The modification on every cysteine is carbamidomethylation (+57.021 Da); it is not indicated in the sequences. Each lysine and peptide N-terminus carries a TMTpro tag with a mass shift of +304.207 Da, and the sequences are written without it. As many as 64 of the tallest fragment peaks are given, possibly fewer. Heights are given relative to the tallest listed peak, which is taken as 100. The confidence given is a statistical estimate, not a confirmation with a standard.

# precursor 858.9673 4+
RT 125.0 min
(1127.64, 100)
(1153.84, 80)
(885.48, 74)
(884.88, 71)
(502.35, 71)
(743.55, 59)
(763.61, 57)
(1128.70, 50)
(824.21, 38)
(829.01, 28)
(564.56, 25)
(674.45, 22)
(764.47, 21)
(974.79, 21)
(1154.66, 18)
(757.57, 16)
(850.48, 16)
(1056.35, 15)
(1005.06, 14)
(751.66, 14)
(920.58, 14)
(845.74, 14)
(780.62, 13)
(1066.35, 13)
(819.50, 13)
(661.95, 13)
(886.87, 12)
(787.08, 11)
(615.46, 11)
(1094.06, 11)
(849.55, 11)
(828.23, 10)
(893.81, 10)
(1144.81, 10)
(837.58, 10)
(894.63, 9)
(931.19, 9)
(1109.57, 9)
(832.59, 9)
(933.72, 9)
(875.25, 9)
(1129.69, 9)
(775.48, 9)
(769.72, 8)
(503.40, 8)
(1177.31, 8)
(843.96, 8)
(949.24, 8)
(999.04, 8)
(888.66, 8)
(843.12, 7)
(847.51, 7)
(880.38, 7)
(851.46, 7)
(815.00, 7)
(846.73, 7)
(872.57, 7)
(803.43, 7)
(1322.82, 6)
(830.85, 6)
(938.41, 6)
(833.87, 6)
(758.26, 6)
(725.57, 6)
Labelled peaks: b2-18 at 502.35, y11^2 at 564.56, y6 at 674.45, b10^2 at 743.55, y7 at 775.48, y12^2 at 780.62, y13-18^2 at 815.00, y13^2 at 824.21, y8 at 888.66, y15^2 at 931.19, y16^2 at 974.79, y17^2 at 1056.35, y11-18 at 1109.57, y11 at 1127.64, y11 M+1 at 1128.70, b15-18^2 at 1144.81, b15^2 at 1153.84, y19^2 at 1177.31, b9 at 1322.82
Top candidate: QSMISTQNQYSTLSKPAALTGTLEVR (confident, 99%)
Modifications: only the fixed ones
Formula: C136[13C]14H252N36[15N]4O48S
Theoretical neutral mass: 3431.8579 Da
Bonds covered: 10 of 25
Measured neutral mass: 3431.840 Da

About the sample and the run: Sample species: Homo sapiens. Experimental condition: strain: HEK293A; material: cells; extract: streptavidin pulldown of biotinylated proteins; multiplexed conditions: Galphaq(Q209L)-TurboID, Galphaq(wild type)-TurboID, TurboID-CaaX control. Enzyme: trypsin. Fragmentation: CID; instrument: Orbitrap Fusion. Fragment m/z values are accurate only to about 0.5.